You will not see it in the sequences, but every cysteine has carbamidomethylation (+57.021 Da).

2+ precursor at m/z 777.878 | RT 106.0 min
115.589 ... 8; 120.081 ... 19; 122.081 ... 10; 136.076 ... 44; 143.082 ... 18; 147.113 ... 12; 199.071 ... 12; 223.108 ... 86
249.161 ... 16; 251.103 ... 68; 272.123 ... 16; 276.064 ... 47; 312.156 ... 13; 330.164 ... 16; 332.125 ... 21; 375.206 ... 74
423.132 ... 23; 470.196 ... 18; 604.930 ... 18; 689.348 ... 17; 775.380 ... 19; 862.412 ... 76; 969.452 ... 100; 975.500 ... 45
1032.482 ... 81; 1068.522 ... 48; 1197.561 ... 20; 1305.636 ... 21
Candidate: SYLDTISSGNAAPMK
Confidence: probable, 90%
Mods: none; Share of listed intensity explained: 46%; Backbone bonds with an ion: 6 of 14; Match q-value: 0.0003; Source protein: Diatom pyrenoid component 2 domain-containing protein (THAPSDRAFT_21081, B8BSI9); Observed mass: 1553.741 Da; Order taken from the database: S1-Y2, L3-T5, S8-A12, P13-M14
Ion assignments: 223.108 -> a2, 862.412 -> y9, 375.206 -> y3, 251.103 -> b2, 975.500 -> y10, 136.076 -> imm Y, 775.380 -> y8, 143.082 -> internal AA, 147.113 -> y1

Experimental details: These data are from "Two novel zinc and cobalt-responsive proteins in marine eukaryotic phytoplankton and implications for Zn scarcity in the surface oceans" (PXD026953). The sample: organism: Thalassiosira pseudonana; strain: CCMP1335; material: whole cells; treatment: zinc added (no cobalt); time: log phase; medium: EDTA-buffered trace metal seawater medium. Digestion enzyme: trypsin. What were the spectra measured on? Q Exactive.